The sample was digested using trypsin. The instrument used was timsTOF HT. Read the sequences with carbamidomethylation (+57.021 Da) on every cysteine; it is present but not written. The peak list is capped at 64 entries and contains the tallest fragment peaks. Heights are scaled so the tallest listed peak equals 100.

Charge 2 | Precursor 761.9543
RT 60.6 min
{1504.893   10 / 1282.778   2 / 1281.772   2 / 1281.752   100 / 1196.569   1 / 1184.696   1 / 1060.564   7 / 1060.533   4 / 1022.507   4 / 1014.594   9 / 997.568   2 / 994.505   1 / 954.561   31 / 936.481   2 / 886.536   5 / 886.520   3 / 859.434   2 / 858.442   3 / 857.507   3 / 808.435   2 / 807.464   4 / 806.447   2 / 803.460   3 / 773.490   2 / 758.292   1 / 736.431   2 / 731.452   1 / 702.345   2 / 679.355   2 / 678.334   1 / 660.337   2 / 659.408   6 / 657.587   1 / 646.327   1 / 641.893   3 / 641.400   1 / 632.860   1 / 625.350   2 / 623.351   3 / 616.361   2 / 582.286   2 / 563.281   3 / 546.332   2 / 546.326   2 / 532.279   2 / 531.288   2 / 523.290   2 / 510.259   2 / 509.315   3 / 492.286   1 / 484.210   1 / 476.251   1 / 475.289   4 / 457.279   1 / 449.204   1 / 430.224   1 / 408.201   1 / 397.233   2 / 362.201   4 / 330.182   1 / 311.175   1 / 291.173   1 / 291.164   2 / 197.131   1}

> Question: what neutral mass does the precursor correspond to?
The value is 1521.894 Da, the product of (m/z − 1.00728) and 2.

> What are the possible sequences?
1. QIPGIQNIIAIASGK	very strong

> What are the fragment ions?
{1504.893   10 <?> / 1282.778   2 <?> / 1281.772   2 <?> / 1281.752   100 <y13> / 1196.569   1 <?> / 1184.696   1 <y12> / 1060.564   7 <?> / 1060.533   4 <?> / 1022.507   4 <?> / 1014.594   9 <y10> / 997.568   2 <y10-NH3> / 994.505   1 <?> / 954.561   31 <?> / 936.481   2 <?> / 886.536   5 <y9> / 886.520   3 <?> / 859.434   2 <?> / 858.442   3 <?> / 857.507   3 <?> / 808.435   2 <?> / 807.464   4 <?> / 806.447   2 <?> / 803.460   3 <?> / 773.490   2 <?> / 758.292   1 <?> / 736.431   2 <?> / 731.452   1 <?> / 702.345   2 <?> / 679.355   2 <?> / 678.334   1 <?> / 660.337   2 <?> / 659.408   6 <y7> / 657.587   1 <?> / 646.327   1 <?> / 641.893   3 <?> / 641.400   1 <y7-H2O> / 632.860   1 <y13-NH3²⁺> / 625.350   2 <?> / 623.351   3 <internal PGIQNI> / 616.361   2 <?> / 582.286   2 <?> / 563.281   3 <?> / 546.332   2 <?> / 546.326   2 <y6> / 532.279   2 <?> / 531.288   2 <?> / 523.290   2 <?> / 510.259   2 <?> / 509.315   3 <b5> / 492.286   1 <b5-NH3> / 484.210   1 <?> / 476.251   1 <?> / 475.289   4 <y5> / 457.279   1 <y5-H2O> / 449.204   1 <?> / 430.224   1 <?> / 408.201   1 <?> / 397.233   2 <?> / 362.201   4 <y4> / 330.182   1 <?> / 311.175   1 <?> / 291.173   1 <?> / 291.164   2 <y3> / 197.131   1 <?>}

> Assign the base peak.
Ion y13 is the peak at m/z 1281.752: the last 13 residues (PGIQNIIAIASGK), charge 1+.

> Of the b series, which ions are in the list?
b5.

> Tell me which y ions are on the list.
y3, y4, y5, y6, y7, y9, y10, y12 and y13.